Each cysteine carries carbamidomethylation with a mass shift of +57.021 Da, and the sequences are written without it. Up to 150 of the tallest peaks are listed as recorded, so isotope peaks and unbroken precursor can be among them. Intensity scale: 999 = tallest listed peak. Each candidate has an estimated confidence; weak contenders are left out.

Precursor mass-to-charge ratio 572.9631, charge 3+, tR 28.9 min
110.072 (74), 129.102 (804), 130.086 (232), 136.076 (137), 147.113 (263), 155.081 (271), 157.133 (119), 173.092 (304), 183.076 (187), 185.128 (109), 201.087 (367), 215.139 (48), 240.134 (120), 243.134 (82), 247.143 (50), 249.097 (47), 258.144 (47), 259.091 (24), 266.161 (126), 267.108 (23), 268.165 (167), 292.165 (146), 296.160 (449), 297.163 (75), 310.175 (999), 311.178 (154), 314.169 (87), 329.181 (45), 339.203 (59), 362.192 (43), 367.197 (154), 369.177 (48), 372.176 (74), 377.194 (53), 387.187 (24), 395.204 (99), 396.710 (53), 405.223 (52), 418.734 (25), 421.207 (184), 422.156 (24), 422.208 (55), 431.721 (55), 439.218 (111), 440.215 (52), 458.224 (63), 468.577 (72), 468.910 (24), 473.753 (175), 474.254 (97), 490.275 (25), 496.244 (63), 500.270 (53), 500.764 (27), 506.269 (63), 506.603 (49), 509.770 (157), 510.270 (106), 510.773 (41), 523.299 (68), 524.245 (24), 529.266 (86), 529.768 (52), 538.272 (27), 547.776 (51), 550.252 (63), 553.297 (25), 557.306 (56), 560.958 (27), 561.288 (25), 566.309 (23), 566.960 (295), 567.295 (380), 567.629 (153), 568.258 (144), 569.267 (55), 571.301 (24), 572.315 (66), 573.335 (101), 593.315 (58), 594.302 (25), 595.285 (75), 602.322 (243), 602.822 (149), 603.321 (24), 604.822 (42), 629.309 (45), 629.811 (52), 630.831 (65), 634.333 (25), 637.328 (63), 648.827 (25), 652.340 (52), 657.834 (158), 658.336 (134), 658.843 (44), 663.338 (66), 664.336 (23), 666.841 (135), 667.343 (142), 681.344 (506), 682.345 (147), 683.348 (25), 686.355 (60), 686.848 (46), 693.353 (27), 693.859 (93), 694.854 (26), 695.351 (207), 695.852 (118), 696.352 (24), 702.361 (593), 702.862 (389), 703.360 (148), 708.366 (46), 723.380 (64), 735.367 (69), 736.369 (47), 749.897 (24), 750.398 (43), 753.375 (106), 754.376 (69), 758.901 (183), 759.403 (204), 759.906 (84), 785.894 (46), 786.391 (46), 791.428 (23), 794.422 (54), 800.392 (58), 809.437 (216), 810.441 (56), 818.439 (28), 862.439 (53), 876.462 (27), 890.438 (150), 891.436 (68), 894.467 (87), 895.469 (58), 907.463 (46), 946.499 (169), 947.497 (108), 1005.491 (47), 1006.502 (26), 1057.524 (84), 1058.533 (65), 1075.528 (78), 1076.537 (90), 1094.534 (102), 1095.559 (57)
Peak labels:
* 147.113 = y1 +K
* 310.175 = y2 +Y
* 439.218 = y3 +E
* 568.258 = y4 +E
* 681.344 = y5 +L
* 809.437 = y6 +K
* 405.223 = y6(2+)
* 946.499 = y7 +H
* 473.753 = y7(2+)
* 538.272 = y8(2+) +E
* 602.322 = y9(2+) +K
* 666.841 = y10(2+) +E
* 702.361 = y11(2+) +A
* 468.577 = y11(3+)
* 758.901 = y12(2+) +L
* 506.269 = y12(3+)
* 794.422 = y13(2+) +A
* 201.087 = b2 +EA
* 314.169 = b3 +L
* 785.894 = b13(2+)
* 129.102 = y1-18
* 130.086 = y1-17
* 292.165 = y2-18
* 421.207 = y3-18
* 550.252 = y4-18
* 663.338 = y5-18
* 791.428 = y6-18
* 396.710 = y6-17(2+)
* 1057.524 = y8-18
* 529.266 = y8-18(2+)
* 593.315 = y9-18(2+)
* 657.834 = y10-18(2+)
* 693.353 = y11-18(2+)
* 749.897 = y12-18(2+)
* 183.076 = b2-18
* 296.160 = b3-18
* 367.197 = b4-18
* 496.244 = b5-18
* 753.375 = b7-18
* 377.194 = b7-18(2+)
* 890.438 = b8-18
* 509.770 = b9-18(2+)
* 566.309 = b10-18(2+)
* 630.831 = b11-18(2+)
* 695.351 = b12-18(2+)
* 173.092 = a2
* 566.960 = p-18(3+)
* 157.133 = int. AL-28
* 185.128 = int. AL
* 215.139 = int. LE-28
* 240.134 = int. EK-18
* 243.134 = int. LE
* 249.097 = int. EH-18
* 258.144 = int. EK
* 259.091 = int. EE
* 266.161 = int. HK
* 267.108 = int. EH
* 329.181 = int. AEK
* 369.177 = int. EKE-18
* 372.176 = int. LEE
* 387.187 = int. EKE
* 395.204 = int. KEH
* 422.156 = int. EEY
* 458.224 = int. AEKE
* 500.270 = int. KLEE
* 523.299 = int. KEHK
* 524.245 = int. EKEH
* 110.072 = Imm-H
* 136.076 = Imm-Y
* 297.163 = b3-18+i
* 311.178 = y2+i
* 422.208 = y3-18+i
* 468.910 = y11(3+)+i
* 474.254 = y7(2+)+i
* 506.603 = y12(3+)+i
* 510.270 = b9-18(2+)+i
* 510.773 = b9-18(2+)+2i
* 529.768 = y8-18(2+)+i
* 567.295 = p-18(3+)+i
* 567.629 = p-18(3+)+2i
* 602.822 = y9(2+)+i
* 603.321 = y9(2+)+2i
* 658.336 = y10-18(2+)+i
* 658.843 = y10-18(2+)+2i
* 664.336 = y5-18+i
* 667.343 = y10(2+)+i
* 682.345 = y5+i
* 683.348 = y5+2i
* 695.852 = b12-18(2+)+i
* 696.352 = b12-18(2+)+2i
* 702.862 = y11(2+)+i
* 703.360 = y11(2+)+2i
* 750.398 = y12-18(2+)+i
* 754.376 = b7-18+i
* 759.403 = y12(2+)+i
* 759.906 = y12(2+)+2i
* 786.391 = b13(2+)+i
* 810.441 = y6+i
* 891.436 = b8-18+i
* 947.497 = y7+i
* 1058.533 = y8-18+i
Matches:
#1 EALAEKEHKLEEYK: 0.99
Elemental formula: C76H121N19O26
Theoretical neutral mass: 1715.8730 Da
Precursor mass error: -3.2 ppm
Species: Homo sapiens
Measured neutral mass: 1715.867 Da
Order not fixed by the main ion series: none

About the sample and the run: Sample: Homo sapiens. Cleavage enzyme: trypsin. Frag. method: HCD.